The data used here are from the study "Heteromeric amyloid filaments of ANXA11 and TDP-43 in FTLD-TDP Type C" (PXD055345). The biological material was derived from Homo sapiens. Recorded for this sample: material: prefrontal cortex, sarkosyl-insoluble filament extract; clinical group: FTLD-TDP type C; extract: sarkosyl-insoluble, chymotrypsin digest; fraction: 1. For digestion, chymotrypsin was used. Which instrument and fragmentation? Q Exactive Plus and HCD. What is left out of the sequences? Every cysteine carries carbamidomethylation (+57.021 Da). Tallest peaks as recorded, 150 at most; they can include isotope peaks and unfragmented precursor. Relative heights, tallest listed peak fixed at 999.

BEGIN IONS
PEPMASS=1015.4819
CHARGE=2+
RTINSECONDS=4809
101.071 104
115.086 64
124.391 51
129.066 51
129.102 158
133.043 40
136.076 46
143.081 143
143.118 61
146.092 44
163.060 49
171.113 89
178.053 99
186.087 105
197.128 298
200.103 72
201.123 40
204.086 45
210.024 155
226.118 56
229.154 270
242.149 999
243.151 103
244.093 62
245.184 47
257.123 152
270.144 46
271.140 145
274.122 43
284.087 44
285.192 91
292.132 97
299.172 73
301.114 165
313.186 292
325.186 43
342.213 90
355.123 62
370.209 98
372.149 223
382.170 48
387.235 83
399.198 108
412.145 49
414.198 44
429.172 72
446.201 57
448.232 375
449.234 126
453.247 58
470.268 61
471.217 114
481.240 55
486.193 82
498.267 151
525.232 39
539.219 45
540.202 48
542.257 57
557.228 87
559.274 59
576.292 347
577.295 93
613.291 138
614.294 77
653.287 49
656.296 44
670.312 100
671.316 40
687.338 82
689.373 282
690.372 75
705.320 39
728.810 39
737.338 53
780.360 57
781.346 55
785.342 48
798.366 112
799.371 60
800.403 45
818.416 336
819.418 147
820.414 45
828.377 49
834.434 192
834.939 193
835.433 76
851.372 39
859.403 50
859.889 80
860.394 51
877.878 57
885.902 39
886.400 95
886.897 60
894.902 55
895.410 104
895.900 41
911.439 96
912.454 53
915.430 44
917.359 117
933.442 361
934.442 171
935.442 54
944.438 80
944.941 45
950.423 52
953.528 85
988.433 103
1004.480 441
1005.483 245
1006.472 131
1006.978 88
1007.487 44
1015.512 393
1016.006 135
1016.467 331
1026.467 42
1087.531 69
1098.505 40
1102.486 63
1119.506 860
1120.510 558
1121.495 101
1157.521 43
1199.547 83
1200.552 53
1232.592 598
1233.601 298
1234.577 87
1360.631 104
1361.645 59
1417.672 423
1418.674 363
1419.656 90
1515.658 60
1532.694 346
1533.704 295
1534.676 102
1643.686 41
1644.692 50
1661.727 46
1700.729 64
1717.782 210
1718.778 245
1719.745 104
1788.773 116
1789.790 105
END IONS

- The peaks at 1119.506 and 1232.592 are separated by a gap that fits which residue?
  Taking the difference yields 113.086, in agreement with leucine or isoleucine (L/I), residue mass 113.084.

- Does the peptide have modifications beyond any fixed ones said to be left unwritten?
  No, nothing to report.

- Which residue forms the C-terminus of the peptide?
  Leucine or isoleucine, written L/I.

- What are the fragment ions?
  y2 +CL	292.132
y3 +R	448.232
y4 +Q	576.292
y5 +L	689.373
y6 +E	818.416
y7 +D	933.442
y8 +A	1004.480
y9 +D	1119.506
y10 +I	1232.592
y12 +GQ	1417.672
y13 +D	1532.694
y15 +GQ	1717.782
y16++ +A	894.902
y17++ +V	944.438
b2 +AA	143.081
b3 +V	242.149
b4 +A	313.186
b5 +G	370.209
b6 +Q	498.267
b7 +D	613.291
b8 +G	670.312
b9 +Q	798.366
y2-H2O	274.122
y6-H2O	800.403
y7-H2O	915.430
y9-NH3	1102.486
y13-NH3	1515.658
y16-H2O++	885.902
y16-NH3++	886.400
b6-NH3	481.240
b8-NH3	653.287
b9-H2O	780.360
b9-NH3	781.346
a2	115.086
a4	285.192
a5	342.213
a6	470.268
p-H2O++	1006.472
internal AG	129.066
internal AV-CO	143.118
internal AV	171.113
internal GQ	186.087
internal QD	244.093
internal AGQ	257.123
internal GQI	299.172
internal GQD	301.114
internal AGQD	372.149
internal DGQI	414.198
internal QDGQ	429.172
imm. Q	101.071
imm. C(cam)	133.043
b3 iso1	243.151
y3 iso1	449.234
y4 iso1	577.295
b7 iso1	614.294
b8 iso1	671.316
y5 iso1	690.372
b9 iso1	799.371
y6 iso1	819.418
y16-NH3++ iso1	886.897
y16++ iso1	895.410
y7 iso1	934.442
y7 iso2	935.442
y17++ iso1	944.941
y8 iso1	1005.483
p-H2O++ iso1	1006.978
p-H2O++ iso2	1007.487
y9 iso1	1120.510
y10 iso1	1233.601
y12 iso1	1418.674
y13 iso1	1533.704
y15 iso1	1718.778

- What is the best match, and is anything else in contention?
  AAVAGQDGQIDADELQRCL
ID confidence: 99%
Lower-ranked matches: n/a

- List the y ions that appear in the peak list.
  y2, y3, y4, y5, y6, y7, y8, y9, y10, y12, y13, y15, y16 and y17.